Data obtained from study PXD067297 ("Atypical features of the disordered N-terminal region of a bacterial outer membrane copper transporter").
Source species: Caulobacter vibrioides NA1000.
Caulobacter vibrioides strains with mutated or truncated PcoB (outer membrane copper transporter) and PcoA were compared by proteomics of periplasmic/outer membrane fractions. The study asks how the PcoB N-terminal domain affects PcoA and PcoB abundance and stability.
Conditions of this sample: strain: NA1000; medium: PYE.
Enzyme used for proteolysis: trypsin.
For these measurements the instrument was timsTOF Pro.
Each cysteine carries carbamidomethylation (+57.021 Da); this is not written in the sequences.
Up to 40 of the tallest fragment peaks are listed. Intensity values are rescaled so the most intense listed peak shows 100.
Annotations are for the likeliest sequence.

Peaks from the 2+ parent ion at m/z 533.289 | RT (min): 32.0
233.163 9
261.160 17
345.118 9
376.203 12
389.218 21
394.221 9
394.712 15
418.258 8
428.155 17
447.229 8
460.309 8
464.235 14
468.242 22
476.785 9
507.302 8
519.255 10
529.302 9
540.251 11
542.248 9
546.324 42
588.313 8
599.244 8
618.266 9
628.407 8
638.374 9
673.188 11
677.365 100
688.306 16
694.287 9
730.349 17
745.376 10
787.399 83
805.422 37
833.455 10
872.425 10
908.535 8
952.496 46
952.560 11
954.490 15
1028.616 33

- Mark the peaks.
  y5 (546.324) | y6 +M (677.365) | y7 +Q (805.422) | y8 +F (952.496) | b2 +IF (261.160) | b3 +Q (389.218) | y5-NH3 (529.302) | b6-NH3 (688.306) | a2 (233.163)

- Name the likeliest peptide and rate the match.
  IFQMQGLTK [99%]

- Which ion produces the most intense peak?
  m/z: 677.365 | Ion: y6 | Description: the last 6 residues (MQGLTK), charge 1+

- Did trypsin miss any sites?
  No site was missed.

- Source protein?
  Energy-dependent translational throttle protein EttA (ettA, A0A0H3CA59), residues 6 to 14.